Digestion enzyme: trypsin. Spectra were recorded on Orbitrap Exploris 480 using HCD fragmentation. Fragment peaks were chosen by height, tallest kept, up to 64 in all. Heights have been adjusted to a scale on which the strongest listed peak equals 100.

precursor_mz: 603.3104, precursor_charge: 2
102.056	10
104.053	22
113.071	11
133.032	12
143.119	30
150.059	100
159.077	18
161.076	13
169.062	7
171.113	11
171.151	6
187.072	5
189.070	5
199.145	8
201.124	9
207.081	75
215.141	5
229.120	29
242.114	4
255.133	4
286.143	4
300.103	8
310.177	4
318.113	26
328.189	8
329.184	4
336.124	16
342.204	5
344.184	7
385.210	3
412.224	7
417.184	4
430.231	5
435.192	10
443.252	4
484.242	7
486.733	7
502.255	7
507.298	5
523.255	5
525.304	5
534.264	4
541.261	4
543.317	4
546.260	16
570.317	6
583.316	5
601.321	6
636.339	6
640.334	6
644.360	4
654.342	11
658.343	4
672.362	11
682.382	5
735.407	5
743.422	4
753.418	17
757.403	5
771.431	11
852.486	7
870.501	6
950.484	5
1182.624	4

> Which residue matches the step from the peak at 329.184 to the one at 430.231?
The peaks are 101.047 apart, matching threonine (T) with residue mass 101.048.

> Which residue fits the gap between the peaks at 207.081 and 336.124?
For a gap of 129.043, the match is glutamate (E), with residue mass 129.043.

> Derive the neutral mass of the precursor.
M = (m/z − 1.00728) × 2 = 1204.606 Da.

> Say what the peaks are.
150.06 is y1+, 207.08 is y2+, 336.12 is y3+, 435.19 is y4+, 534.26 is y5+, 171.11 is b2+, 329.18 is b4+, 430.23 is b5+, 543.32 is b6+, 672.36 is b7+, 771.43 is b8+, 870.50 is b9+, 189.07 is y2-H2O+, 318.11 is y3-H2O+, 417.18 is y4-H2O+, 412.22 is b5-H2O+, 525.30 is b6-H2O+, 654.34 is b7-H2O+, 753.42 is b8-H2O+, 852.49 is b9-H2O+, 143.12 is a2+, 644.36 is a7+, 159.08 is int(GT), 169.06 is int(EG-H2O), 171.15 is int(VV-CO), 187.07 is int(EG), 199.15 is int(VV), 201.12 is int(EV-CO), 215.14 is int(TL), 229.12 is int(EV), 286.14 is int(VEG), 310.18 is int(EVV-H2O), 328.19 is int(EVV), 342.20 is int(LEV), 344.18 is int(TLE), 385.21 is int(VVEG), 443.25 is int(TLEV), 102.06 is immonium E, 104.05 is immonium M

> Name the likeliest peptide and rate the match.
GIGTTLEVVEGM
Match confidence: very strong

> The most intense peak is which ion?
What appears at m/z 150.059 is y1+, namely the last residue (M), charge 1+.

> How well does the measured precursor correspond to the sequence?
The error is +4.4 ppm, given a calculated m/z of 603.3077.